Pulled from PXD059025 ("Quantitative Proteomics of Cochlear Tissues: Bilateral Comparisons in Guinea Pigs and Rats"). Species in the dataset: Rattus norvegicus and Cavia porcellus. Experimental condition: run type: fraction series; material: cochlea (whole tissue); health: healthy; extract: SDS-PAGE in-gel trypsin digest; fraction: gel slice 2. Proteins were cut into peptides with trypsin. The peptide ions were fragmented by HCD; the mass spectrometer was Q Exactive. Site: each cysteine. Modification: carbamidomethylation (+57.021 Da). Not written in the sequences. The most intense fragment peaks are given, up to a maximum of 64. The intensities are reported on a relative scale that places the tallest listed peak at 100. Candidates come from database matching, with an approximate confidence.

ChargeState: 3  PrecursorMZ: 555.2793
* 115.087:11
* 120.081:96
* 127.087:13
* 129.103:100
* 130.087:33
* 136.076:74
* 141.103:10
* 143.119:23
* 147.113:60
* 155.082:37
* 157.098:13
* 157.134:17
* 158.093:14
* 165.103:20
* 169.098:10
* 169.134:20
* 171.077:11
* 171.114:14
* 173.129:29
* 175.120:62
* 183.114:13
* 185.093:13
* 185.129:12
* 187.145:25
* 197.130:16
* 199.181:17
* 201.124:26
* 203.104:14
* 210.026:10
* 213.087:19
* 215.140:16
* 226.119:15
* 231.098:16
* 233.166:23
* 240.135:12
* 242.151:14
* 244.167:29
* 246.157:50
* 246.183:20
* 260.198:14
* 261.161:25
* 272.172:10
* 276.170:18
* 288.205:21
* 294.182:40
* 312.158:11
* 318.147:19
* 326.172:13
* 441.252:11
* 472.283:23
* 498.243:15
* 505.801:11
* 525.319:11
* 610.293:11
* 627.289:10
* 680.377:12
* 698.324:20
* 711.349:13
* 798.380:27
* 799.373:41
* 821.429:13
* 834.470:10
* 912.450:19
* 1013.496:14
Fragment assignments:
- imm(Y), 136.076
- a2, 143.119
- y1-NH3, 158.093
- b2, 171.114
- y1, 175.120
- int APG, 226.119
- y2, 246.157
- int PGY, 318.147
- y4, 498.243
- y5, 627.289
- y6, 698.324
- y7, 799.373
- y8, 912.450
- y9, 1013.496
Suggested sequence: VAPGYYTLTAEHDAR, 99%
Mods: none | Precursor mass error: +9.5 ppm | From protein: Integrin beta (ITGB4, A0A286XLM1) | Position in protein: 914-928 | Species: Cavia porcellus | Residues the ladder does not order: V1-A2, P3-Y6, H12-D13